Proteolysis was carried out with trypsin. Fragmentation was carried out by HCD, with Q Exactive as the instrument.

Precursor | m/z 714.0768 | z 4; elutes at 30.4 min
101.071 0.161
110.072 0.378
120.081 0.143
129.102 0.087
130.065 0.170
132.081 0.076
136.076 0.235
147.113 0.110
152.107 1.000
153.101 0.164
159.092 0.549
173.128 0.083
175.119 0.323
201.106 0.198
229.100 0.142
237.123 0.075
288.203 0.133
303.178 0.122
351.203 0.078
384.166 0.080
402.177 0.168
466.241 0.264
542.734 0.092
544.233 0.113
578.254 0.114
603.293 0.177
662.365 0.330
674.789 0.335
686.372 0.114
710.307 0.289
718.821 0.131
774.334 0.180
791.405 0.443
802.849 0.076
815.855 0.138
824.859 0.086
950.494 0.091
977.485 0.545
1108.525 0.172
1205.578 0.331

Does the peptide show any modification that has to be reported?
Yes. The peptide carries the following: crotonylation on K20.

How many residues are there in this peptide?
It contains 23 residues.

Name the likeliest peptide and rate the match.
YTHFDAGTHGFNAQTPMWEK(+68.03)YQR
Confidence in the match: 0.99

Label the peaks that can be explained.
175.119 (y1); 303.178 (y2); 466.241 (y3); 662.365 (y4); 791.405 (y5); 977.485 (y6); 1108.525 (y7); 1205.578 (y8); 603.293 (y8++); 402.177 (b3); 544.233 (b10++); 674.789 (b12++); 710.307 (b13++); 774.334 (b14++); 824.859 (b15++); 384.166 (b3-H2O); 815.855 (b15-H2O++); 237.123 (a2); 201.106 (int PM-CO); 229.100 (int PM); 101.071 (imm Q); 110.072 (imm H); 120.081 (imm F); 136.076 (imm Y); 159.092 (imm W)

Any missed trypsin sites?
None present.

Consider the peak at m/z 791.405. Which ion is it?
Assignment for m/z 791.405: y5, i.e. the last 5 residues (EKYQR), charge 1+.

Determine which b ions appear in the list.
b3, b10, b12, b13, b14 and b15.